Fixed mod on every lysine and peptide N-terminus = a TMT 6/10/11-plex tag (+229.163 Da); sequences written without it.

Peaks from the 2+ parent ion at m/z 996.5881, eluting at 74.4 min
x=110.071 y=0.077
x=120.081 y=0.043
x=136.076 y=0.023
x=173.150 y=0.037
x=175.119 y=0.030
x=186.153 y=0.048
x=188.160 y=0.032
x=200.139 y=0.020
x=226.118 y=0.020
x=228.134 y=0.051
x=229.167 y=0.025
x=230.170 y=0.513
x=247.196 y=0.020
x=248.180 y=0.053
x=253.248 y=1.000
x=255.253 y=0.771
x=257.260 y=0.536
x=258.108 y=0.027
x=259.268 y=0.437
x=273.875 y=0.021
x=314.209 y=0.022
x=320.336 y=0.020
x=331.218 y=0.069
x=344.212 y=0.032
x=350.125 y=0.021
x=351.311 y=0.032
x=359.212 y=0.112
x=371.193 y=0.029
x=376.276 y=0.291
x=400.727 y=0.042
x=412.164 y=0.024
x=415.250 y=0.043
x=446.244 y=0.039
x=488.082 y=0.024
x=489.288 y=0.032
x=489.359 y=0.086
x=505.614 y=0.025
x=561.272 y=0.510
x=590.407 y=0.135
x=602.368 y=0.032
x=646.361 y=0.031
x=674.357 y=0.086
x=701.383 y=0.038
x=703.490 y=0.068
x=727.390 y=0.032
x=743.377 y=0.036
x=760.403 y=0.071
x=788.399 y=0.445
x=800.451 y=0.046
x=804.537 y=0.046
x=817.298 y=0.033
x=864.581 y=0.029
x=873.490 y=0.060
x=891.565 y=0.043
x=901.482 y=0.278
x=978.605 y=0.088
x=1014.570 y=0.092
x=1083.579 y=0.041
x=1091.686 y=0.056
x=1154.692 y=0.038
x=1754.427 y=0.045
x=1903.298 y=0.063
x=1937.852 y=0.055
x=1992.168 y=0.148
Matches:
* ESDLNIISSTITLK: very strong
Calculated monoisotopic mass: 1991.1556 Da | Error: +3.0 ppm | Backbone bonds with an ion: 13 of 13 | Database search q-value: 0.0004 | Protein: Enoyl reductase (ER) domain-containing protein (KIW84_046206, A0A9D4XLA9) | Residues: 21-34 | Neutral mass: 1991.162 Da | Residues whose order the peaks leave open: none
Fragment assignments: y1 (376.28), y2 (489.36), y3 (590.41), y4 (703.49), y5 (804.54), y6 (891.57), y7 (978.61), y8 (1091.69), b1 (359.21), b2 (446.24), b3 (561.27), b4 (674.36), b5 (788.40), b6 (901.48), b7 (1014.57), b8-H2O (1083.58), a1 (331.22), a4 (646.36), a5 (760.40), a6 (873.49), precursor (1992.17), internal IIS (314.21), whole tag (230.17)

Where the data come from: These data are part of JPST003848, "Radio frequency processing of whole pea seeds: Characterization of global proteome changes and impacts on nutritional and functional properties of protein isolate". The sample was prepared from Lathyrus oleraceus subsp. oleraceus. Sample details: material: seed protein isolate. enzyme=trypsin. The mass spectrometer was Q Exactive.